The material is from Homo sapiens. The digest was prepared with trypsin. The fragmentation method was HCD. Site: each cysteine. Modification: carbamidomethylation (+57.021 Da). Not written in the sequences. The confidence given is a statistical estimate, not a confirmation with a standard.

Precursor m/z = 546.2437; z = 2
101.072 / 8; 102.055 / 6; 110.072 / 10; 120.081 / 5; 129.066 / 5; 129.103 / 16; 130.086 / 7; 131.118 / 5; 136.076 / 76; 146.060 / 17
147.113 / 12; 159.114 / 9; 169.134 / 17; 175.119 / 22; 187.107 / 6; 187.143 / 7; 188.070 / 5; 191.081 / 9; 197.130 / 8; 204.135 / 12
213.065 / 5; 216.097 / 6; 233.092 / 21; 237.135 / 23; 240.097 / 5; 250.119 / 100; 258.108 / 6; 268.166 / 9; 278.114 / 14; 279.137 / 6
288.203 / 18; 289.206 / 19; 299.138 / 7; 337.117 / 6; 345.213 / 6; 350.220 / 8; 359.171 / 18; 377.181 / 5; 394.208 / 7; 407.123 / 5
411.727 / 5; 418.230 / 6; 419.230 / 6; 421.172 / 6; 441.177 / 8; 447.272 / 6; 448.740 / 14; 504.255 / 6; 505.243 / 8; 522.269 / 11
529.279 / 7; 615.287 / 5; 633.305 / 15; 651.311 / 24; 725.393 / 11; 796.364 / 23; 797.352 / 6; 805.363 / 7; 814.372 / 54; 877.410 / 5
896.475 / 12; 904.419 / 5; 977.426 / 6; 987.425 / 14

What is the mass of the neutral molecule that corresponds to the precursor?
Multiplying (m/z − 1.00728) by 2 gives a neutral mass of 1090.473 Da.

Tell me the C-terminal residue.
That is lysine (K).

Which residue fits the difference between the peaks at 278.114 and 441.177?
Spacing 163.063 -> tyrosine (Y), residue mass 163.063.

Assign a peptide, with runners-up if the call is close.
NYYEQW(+3.99)GK
Reliability: 90%

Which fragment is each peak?
ion	m/z
Imm-Q	101.07
Imm-E	102.06
y1-H2O+	129.10
y1-NH3+	130.09
Imm-Y	136.08
y1+	147.11
y2-NH3+	187.11
y2+	204.14
int(EQ-H2O)	240.10
a2+	250.12
int(EQ)	258.11
b2+	278.11
y3-NH3+	377.18
y3+	394.21
int(YEQ)	421.17
b3+	441.18
y4-H2O+	504.26
y4-NH3+	505.24
y4+	522.27
y5-H2O+	633.31
y5+	651.31
y6-H2O+	796.36
y6-NH3+	797.35
y6+	814.37
y7+	977.43